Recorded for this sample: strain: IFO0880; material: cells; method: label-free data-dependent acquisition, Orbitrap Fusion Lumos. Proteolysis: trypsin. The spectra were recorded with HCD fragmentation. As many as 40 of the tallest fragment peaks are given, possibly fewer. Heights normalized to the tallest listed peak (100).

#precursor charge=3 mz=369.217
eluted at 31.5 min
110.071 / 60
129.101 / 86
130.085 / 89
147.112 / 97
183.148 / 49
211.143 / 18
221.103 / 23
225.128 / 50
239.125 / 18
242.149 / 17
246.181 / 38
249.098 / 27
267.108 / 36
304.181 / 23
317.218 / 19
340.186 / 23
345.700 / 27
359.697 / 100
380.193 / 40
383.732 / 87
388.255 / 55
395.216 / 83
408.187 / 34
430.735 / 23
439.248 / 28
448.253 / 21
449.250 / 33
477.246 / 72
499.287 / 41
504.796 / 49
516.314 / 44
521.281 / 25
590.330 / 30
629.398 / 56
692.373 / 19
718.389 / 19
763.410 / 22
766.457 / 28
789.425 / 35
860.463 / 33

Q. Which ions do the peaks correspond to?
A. immonium H (110.071) | y1-H2O (129.101) | y1-NH3 (130.085) | y1 (147.112) | a2 (183.148) | b2 (211.143) | b4++ (239.125) | int. LQ (242.149) | y2 (246.181) | int. EH-H2O (249.098) | int. EH (267.108) | y3 (317.218) | b3 (340.186) | b6++ (359.697) | int. LEH (380.193) | y7++ (383.732) | y4 (388.255) | b7++ (395.216) | b8++ (430.735) | y8-H2O++ (439.248) | y8++ (448.253) | a4 (449.250) | b4 (477.246) | y5-NH3 (499.287) | y9++ (504.796) | y5 (516.314) | b5 (590.330) | y6 (629.398) | b6 (718.389) | y7 (766.457) | b7 (789.425) | b8 (860.463)

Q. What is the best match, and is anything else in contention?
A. PLEHLQAAVK [firm]

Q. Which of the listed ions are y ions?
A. y1, y2, y3, y4, y5, y6, y7, y8 and y9.